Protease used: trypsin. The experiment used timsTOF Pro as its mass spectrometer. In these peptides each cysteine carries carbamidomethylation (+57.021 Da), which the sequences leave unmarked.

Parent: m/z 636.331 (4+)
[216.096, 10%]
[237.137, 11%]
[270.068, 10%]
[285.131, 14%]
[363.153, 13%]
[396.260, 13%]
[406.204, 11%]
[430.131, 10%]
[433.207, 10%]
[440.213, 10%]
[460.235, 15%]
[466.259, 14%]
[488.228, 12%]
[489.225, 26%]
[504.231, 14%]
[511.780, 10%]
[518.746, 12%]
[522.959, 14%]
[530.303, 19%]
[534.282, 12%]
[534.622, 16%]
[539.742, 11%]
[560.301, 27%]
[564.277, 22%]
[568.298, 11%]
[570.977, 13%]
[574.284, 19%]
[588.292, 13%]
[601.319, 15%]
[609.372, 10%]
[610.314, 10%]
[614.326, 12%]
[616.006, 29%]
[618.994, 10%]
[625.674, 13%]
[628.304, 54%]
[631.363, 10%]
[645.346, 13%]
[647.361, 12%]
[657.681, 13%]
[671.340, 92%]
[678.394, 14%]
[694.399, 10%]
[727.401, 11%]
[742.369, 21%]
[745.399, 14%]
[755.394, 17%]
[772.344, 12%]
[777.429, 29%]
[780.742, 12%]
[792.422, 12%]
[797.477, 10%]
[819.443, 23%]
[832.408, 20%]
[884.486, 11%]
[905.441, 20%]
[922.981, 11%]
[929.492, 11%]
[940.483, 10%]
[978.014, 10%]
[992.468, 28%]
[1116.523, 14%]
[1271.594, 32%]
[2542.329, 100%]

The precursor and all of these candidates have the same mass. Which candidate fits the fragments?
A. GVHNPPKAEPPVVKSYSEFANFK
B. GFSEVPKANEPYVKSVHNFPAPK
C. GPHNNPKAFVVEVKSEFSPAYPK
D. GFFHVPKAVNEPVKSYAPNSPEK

GFFHVPKAVNEPVKSYAPNSPEK, candidate D.

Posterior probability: 0.99
Fragment ions: 671.340 -> y6, 992.468 -> y9, 560.301 -> a5, 489.225 -> b4, 819.443 -> b15^2+, 742.369 -> y7, 905.441 -> y8, 574.284 -> y5, 601.319 -> y11-H2O^2+, 460.235 -> y4, 588.292 -> b5, 396.260 -> internal VPKA, 488.228 -> y9-NH3^2+, 929.492 -> y17^2+, 884.486 -> b8, 440.213 -> internal VNEP, 610.314 -> y11^2+, 978.014 -> y18^2+